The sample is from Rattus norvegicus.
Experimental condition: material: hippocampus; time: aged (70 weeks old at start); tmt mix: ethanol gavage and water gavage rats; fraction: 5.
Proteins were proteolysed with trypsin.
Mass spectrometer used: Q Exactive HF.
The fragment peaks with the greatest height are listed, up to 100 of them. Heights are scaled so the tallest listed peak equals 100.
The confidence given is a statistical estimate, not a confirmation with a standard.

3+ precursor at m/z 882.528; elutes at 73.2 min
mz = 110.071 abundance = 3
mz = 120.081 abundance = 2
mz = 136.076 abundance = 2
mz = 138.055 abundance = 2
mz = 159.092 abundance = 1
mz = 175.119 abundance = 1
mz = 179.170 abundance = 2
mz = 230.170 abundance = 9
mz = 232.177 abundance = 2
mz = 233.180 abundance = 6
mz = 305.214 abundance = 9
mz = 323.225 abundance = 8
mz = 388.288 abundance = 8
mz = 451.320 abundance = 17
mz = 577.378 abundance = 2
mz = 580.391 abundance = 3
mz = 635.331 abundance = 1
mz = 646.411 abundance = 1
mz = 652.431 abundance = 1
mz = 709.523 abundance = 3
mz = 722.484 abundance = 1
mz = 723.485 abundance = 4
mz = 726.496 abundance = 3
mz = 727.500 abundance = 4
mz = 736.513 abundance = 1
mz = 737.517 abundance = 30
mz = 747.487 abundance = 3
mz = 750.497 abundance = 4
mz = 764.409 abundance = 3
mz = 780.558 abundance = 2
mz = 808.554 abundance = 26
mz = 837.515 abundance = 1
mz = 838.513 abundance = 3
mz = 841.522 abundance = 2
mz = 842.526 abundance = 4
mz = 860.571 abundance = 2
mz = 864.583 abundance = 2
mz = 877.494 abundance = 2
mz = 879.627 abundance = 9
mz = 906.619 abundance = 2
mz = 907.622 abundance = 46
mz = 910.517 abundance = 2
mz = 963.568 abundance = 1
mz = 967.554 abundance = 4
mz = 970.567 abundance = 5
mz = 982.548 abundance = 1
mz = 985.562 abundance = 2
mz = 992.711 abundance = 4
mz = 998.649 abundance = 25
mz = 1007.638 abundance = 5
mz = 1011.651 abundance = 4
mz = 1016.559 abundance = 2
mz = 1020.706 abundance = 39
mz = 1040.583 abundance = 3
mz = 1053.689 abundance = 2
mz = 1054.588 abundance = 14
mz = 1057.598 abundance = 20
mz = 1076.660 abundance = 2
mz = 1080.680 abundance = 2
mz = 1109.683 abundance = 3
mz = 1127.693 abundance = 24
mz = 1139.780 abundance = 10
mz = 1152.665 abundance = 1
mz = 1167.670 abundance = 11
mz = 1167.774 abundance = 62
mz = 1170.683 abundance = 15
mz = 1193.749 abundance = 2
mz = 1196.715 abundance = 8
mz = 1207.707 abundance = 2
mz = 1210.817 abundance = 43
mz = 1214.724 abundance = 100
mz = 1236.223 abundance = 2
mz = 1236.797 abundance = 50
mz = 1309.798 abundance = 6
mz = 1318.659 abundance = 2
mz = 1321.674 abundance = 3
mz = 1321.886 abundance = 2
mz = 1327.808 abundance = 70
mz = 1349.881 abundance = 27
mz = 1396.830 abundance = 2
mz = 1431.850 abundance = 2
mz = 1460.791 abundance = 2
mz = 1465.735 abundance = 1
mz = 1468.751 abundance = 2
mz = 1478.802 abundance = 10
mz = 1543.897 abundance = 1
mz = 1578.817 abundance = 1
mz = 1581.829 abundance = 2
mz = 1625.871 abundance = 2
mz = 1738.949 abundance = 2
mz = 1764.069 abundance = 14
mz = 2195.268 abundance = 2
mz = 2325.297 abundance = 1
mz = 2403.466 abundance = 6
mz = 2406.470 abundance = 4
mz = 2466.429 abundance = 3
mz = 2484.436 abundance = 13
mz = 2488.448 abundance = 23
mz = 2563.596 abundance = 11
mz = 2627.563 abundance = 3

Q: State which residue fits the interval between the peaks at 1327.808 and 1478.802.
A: gap=150.994; residue=cysteine (C) with trioxidation; residue mass=150.994

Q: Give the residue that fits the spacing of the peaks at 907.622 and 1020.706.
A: The gap comes to 113.084. The residue that fits is leucine or isoleucine (L/I), residue mass 113.084.

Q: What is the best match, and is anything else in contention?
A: [TMTpro]-K[TMTpro]AVLFC[Trioxidation]LSEDK[TMTpro]K[TMTpro]
Certainty: 0.90

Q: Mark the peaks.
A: y5 at 1214.724, y6 at 1327.808, b5 at 1167.774, b3 at 907.622, b4 at 1020.706, b1 at 737.517, b2 at 808.554, y3 at 998.649, y4 at 1127.693, y1 at 451.320, y7 at 1478.802, a5 at 1139.780, a3 at 879.627, whole tag at 305.214, y5-H2O at 1196.715, y6-H2O at 1309.798, a4 at 992.711, y4-H2O at 1109.683, a1 at 709.523, SEDK[TMTpro] internal at 764.409, y8 at 1625.871, y7-H2O at 1460.791, b11 at 2195.268, F immonium at 120.081, a2 at 780.558, y10-H2O 2+ at 910.517, y9 at 1738.949, b7 at 1431.850

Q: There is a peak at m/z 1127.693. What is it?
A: The signal at m/z 1127.693 corresponds to y4, namely the last 4 residues (EDKK), charge 1+.